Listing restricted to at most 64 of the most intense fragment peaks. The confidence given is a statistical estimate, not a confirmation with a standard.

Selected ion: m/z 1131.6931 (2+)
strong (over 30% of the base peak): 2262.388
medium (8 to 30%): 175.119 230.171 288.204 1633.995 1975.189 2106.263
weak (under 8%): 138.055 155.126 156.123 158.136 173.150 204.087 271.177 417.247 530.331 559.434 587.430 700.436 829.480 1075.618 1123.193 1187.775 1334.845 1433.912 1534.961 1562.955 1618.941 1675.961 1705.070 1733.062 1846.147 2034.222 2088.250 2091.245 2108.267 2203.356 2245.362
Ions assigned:
175.119  y1
288.204  y2
417.247  y3
530.331  y4
700.436  y6
829.480  y7
1075.618  y9
1618.941  y12
1675.961  y13
587.430  b1
1187.775  b5
1334.845  b6
1433.912  b7
1562.955  b8
1633.995  b9
1733.062  b10
1846.147  b11
1975.189  b12
271.177  y2-NH3
559.434  a1
1534.961  a8
1705.070  a10
1123.193  precursor-NH3++
2262.388  precursor
230.171  cleaved tag
Hits:
* [TMT6plex]-K[TMT6plex]GGK[TMT6plex]EFVEAVLELR, probability 99%
Modifications: a TMT 6/10/11-plex tag on the N-terminus, a TMT 6/10/11-plex tag on K1 and a TMT 6/10/11-plex tag on K4
Chemical formula: C95[13C]12H179N22[15N]3O27
Precursor mass error: +0.0 ppm
Backbone bonds with an ion: 11 of 13
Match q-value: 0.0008
Organism: Homo sapiens
Observed mass: 2261.372 Da

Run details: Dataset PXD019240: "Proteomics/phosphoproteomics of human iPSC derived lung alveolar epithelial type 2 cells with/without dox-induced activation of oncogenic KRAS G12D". The specimen is from Homo sapiens. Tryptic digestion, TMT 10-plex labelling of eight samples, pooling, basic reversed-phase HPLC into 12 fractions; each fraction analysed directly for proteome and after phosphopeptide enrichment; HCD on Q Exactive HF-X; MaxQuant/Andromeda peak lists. The proteins underwent trypsin digestion. Acquisition instrument: Q Exactive HF-X. Processing: isotope clusters collapsed and converted to charge 1; other peaks left as measured.